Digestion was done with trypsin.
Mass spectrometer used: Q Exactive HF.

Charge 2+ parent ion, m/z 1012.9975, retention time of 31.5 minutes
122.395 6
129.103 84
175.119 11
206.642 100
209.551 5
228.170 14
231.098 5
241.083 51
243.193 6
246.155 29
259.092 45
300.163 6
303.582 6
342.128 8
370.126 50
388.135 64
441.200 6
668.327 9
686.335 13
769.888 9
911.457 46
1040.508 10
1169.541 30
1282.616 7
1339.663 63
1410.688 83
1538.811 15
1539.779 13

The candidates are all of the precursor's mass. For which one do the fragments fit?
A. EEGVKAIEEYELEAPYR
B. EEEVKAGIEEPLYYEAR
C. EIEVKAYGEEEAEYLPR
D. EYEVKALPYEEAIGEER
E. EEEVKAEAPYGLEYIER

Answer B: EEEVKAGIEEPLYYEAR.

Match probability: 0.99
Ions assigned: {"y1": 175.119, "internal-VK": 228.170, "a2": 231.098, "b2-H2O": 241.083, "y2": 246.155, "b2": 259.092, "b3-H2O": 370.126, "b3": 388.135, "b6-H2O": 668.327, "b6": 686.335, "y13 2+": 769.888, "y7": 911.457, "y8": 1040.508, "y9": 1169.541, "y10": 1282.616, "y11": 1339.663, "y12": 1410.688, "y13": 1538.811}